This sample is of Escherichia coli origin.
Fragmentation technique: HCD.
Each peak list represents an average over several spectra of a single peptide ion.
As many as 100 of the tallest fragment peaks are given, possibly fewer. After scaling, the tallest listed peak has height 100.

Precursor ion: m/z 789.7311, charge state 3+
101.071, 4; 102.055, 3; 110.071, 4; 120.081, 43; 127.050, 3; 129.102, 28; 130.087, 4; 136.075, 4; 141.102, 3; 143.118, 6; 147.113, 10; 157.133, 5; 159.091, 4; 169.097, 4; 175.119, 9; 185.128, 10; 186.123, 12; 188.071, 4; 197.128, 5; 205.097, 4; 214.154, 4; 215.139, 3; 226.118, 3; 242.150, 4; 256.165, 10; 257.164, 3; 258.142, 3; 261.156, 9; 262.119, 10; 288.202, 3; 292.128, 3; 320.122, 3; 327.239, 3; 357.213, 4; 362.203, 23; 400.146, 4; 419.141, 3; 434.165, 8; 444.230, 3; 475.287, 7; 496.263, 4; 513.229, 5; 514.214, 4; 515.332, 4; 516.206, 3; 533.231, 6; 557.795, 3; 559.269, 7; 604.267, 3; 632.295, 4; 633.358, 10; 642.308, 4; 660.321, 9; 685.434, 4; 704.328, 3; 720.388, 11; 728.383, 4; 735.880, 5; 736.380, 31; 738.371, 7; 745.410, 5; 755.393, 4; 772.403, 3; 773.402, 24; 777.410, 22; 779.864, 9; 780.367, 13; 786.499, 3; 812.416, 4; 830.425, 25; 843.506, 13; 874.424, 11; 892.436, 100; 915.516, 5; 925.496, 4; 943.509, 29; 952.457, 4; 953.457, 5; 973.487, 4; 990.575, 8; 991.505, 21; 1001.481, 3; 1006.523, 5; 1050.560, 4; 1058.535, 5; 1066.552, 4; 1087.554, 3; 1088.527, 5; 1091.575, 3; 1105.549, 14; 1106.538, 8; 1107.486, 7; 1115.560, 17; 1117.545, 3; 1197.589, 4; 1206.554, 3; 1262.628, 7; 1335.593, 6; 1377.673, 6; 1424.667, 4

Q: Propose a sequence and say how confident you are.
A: KIDSDTLGLNGFNVNGSGTI(+31.99)ANK
Match confidence: confident

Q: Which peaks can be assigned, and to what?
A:
- 147.113: y1
- 261.156: y2
- 1106.538: y11
- 1424.667: y14
- 357.213: b3
- 559.269: b5
- 660.321: b6
- 773.402: b7
- 830.425: b8
- 943.509: b9
- 557.795: b11^2+
- 129.102: y1-18
- 130.087: y1-17
- 1088.527: y11-18
- 704.328: y14-17^2+
- 953.457: y19-18^2+
- 642.308: b6-18
- 755.393: b7-18
- 812.416: b8-18
- 925.496: b9-18
- 745.410: a7
- 915.516: a9
- 419.141: int DSDT
- 120.081: F immonium

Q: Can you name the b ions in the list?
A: b3, b5, b6, b7, b8, b9 and b11.

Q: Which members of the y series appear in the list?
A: y1, y2, y11 and y14.